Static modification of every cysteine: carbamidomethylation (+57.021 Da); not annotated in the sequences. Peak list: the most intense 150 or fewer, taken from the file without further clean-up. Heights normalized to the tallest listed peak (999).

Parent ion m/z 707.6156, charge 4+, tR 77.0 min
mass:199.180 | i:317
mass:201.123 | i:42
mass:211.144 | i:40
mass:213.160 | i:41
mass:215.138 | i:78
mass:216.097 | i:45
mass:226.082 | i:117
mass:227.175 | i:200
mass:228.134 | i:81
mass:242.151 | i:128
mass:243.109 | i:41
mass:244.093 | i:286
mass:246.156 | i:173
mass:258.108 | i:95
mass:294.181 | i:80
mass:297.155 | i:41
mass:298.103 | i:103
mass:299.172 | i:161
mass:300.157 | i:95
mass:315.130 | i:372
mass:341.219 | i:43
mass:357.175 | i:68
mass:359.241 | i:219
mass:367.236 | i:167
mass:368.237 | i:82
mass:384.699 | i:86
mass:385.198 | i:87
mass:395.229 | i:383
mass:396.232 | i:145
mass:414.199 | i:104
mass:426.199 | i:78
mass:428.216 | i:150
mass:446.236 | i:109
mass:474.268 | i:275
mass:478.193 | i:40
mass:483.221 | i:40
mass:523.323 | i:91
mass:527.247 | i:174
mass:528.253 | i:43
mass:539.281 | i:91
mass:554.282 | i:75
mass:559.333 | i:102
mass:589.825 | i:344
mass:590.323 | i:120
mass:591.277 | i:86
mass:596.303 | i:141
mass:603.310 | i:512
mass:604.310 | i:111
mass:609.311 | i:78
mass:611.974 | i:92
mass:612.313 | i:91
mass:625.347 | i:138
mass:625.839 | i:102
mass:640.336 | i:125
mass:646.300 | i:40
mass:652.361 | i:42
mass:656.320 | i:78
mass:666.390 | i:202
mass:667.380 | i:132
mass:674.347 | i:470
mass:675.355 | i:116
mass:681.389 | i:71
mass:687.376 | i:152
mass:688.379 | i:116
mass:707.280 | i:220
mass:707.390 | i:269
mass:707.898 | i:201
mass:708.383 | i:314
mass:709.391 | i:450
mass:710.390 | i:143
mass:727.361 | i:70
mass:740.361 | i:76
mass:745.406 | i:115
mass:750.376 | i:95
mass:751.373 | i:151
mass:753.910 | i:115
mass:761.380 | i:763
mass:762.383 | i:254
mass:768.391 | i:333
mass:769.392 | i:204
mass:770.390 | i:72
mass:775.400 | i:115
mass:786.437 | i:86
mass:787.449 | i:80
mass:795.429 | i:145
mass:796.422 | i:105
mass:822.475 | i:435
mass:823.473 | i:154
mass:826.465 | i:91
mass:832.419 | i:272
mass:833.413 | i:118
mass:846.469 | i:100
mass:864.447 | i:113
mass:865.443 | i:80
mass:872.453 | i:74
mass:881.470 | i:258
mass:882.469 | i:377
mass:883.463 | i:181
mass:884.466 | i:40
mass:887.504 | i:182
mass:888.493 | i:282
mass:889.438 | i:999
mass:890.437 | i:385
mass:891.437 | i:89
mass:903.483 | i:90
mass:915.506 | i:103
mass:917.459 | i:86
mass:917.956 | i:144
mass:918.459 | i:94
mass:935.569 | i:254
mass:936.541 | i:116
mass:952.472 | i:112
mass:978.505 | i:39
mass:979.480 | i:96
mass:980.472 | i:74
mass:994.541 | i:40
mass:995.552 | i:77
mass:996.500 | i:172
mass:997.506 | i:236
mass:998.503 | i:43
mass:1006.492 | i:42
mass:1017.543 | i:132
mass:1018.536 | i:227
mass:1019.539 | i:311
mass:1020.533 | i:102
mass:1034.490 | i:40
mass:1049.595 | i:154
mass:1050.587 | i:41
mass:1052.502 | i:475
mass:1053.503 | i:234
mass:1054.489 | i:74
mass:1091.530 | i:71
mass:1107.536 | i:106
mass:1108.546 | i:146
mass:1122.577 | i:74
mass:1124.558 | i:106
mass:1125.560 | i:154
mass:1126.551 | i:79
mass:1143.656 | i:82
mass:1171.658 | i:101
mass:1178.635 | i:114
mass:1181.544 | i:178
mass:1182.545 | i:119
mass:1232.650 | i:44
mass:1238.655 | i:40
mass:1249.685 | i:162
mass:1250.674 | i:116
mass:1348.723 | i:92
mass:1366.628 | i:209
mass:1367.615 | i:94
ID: IIGPAAGELINEAVLGQEYGASAEDIAR (99%)
Monoisotopic mass: 2826.4400 Da | Precursor mass error: -2.4 ppm | Explained intensity: 47% | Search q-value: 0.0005 | Source protein: Dihydrolipoyl dehydrogenase (PSYICH_LOCUS2886, A0A9P0G820) | Position in protein: 452-479 | Precursor neutral mass: 2826.433 Da | Specificity: one end was not made by the enzyme | Order not fixed by the main ion series: G3-A6, G16-Q17, A27-R28
Fragment assignments: 889.44 = y9 | 761.38 = y7 | 603.31 = y5 | 1052.50 = y10 | 674.35 = y6 | 709.39 = b8 | 822.48 = b9 | 890.44 = y9 iso1 | 315.13 = int NEA | 199.18 = a2 | 244.09 = int NE | 474.27 = y4 | 832.42 = y8 | 935.57 = b10 | 762.38 = y7 iso1 | 1053.50 = y10 iso1 | 359.24 = y3 | 1366.63 = y13 | 227.18 = b2 | 1181.54 = y11 | 246.16 = y2 | 1249.69 = b13 | 299.17 = int LGQ | 1049.60 = b11 | 823.47 = b9 iso1 | 428.22 = int INEA | 710.39 = b8 iso1 | 1182.55 = y11 iso1 | 226.08 = int NE-H2O | 675.36 = y6 iso1 | 1178.64 = b12 | 604.31 = y5 iso1 | 1124.56 = y21++ | 414.20 = int NEAV | 258.11 = int QE | 300.16 = int GEL | 523.32 = b6 | 539.28 = int PAAGEL | 891.44 = y9 iso2 | 591.28 = y11++ | 228.13 = int IN | 426.20 = int PAAGE | 740.36 = y14++ | 681.39 = a8 | 357.18 = int INE | 216.10 = int GAS | 1232.65 = b13-NH3 | 341.22 = int LIN | 213.16 = int VL | 297.16 = int GPAA | 478.19 = int GQEY | 1034.49 = y10-H2O | 646.30 = y12-H2O++

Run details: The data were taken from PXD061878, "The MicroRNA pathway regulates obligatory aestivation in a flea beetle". Sampled organism(s): Psylliodes chrysocephalus. Sample details: material: whole body, adult females (pool of 4). Digestion protease: trypsin. Instrument: Q Exactive, HCD.